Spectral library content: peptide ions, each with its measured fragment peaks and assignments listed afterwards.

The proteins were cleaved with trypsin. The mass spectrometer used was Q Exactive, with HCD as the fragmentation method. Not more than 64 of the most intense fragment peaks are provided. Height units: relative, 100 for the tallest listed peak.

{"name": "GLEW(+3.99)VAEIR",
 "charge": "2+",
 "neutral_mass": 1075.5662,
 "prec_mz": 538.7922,
 "peaks": {"185.056": 24,"189.087": 6,"191.082": 6,"195.040": 9,"197.129": 6,"197.165": 7,"201.087": [16, "int AE"],"201.123": 8,"202.083": 10,"209.056": 6,"212.067": 13,"213.051": 10,"215.139": [14, "int LE-CO"],"226.119": 6,"227.067": 6,"227.119": 9,"230.078": 50,"243.134": [10, "int LE"],"245.128": 9,"249.161": 12,"262.156": 6,"271.177": [23, "y2-NH3"],"280.129": 14,"288.203": [95, "y2"],"289.133": 19,"298.139": 20,"300.157": [17, "b3"],"302.114": [40, "int EW(+3.99)-H2O"],"306.161": 7,"316.113": 9,"320.126": [16, "int EW(+3.99)"],"334.176": 7,"343.162": 7,"356.193": 19,"359.204": 9,"369.177": 8,"401.182": [8, "int EW(+3.99)V-H2O"],"417.246": [23, "y3"],"419.196": [8, "int EW(+3.99)V"],"419.245": 33,"429.196": 7,"453.245": 6,"471.254": [9, "y4-NH3"],"472.223": [7, "b4-H2O"],"488.284": [99, "y4"],"490.232": [6, "b4"],"521.215": 35,"534.270": 21,"553.252": 6,"558.833": 6,"585.300": 7,"587.352": [100, "y5"],"663.315": 37,"716.336": 8,"717.326": 7,"734.349": 58,"749.383": 6,"760.400": [38, "y6-NH3"],"777.426": [78, "y6"],"800.468": 27,"813.418": 6,"847.441": 18,"888.466": [17, "y7-H2O"],"906.468": [67, "y7"]}}
Estimated confidence: probable